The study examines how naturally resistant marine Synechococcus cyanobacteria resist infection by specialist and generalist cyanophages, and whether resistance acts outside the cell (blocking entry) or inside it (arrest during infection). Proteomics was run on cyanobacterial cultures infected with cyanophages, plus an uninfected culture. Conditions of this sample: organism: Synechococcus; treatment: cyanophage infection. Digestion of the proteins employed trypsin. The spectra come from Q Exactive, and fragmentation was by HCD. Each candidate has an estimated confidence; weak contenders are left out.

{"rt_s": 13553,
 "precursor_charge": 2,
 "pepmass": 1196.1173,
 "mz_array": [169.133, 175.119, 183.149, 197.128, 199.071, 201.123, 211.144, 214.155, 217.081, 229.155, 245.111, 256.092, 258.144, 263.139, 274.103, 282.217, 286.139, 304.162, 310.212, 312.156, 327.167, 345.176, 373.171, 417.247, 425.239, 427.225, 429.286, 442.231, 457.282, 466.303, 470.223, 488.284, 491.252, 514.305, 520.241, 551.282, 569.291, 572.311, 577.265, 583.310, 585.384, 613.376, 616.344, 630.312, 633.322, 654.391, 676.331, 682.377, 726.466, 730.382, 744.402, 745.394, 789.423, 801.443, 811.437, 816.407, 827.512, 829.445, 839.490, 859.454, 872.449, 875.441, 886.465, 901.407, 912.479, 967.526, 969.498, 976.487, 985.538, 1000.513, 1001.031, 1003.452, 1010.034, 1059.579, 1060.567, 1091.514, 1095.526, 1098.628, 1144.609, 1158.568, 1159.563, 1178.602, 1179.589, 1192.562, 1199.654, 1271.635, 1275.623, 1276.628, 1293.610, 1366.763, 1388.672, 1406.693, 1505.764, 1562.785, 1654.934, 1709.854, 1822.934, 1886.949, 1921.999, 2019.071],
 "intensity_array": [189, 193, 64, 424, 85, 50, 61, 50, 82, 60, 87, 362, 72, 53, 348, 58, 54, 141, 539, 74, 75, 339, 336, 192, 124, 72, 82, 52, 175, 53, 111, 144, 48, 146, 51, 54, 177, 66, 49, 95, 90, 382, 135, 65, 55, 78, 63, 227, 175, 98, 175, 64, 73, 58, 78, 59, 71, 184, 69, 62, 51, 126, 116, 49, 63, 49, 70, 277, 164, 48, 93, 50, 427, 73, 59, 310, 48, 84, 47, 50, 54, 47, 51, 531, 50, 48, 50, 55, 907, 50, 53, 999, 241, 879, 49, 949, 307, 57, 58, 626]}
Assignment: ESGVPVIFGVLTTDTMQQALER
Match probability: 0.99
Runners-up: -
PTMs: none
Monoisotopic mass: 2390.2152 Da
Matched intensity: 76%
Cleavages seen: 20 of 21
Peak annotations: 175.119 [y1 +R]; 304.162 [y2 +E]; 417.247 [y3 +L]; 488.284 [y4 +A]; 616.344 [y5 +Q]; 744.402 [y6 +Q]; 875.441 [y7 +M]; 976.487 [y8 +T]; 1091.514 [y9 +D]; 1192.562 [y10 +T]; 1293.610 [y11 +T]; 1406.693 [y12 +L]; 1505.764 [y13 +V]; 1562.785 [y14 +G]; 1709.854 [y15 +F]; 1822.934 [y16 +I]; 1921.999 [y17 +V]; 2019.071 [y18 +P]; 1010.034 [y18^2]; 217.081 [b2 +ES]; 274.103 [b3 +G]; 373.171 [b4 +V]; 470.223 [b5 +P]; 569.291 [b6 +V]; 682.377 [b7 +I]; 829.445 [b8 +F]; 886.465 [b9 +G]; 985.538 [b10 +V]; 1098.628 [b11 +L]; 1199.654 [b12 +T]; 1388.672 [y12-18]; 1001.031 [y18-18^2]; 199.071 [b2-18]; 256.092 [b3-18]; 551.282 [b6-18]; 811.437 [b8-18]; 967.526 [b10-18]; 345.176 [a4]; 442.231 [a5]; 169.133 [internal VP-28]; 197.128 [internal VP]; 310.212 [internal PVI]; 457.282 [internal PVIF]; 514.305 [internal PVIFG]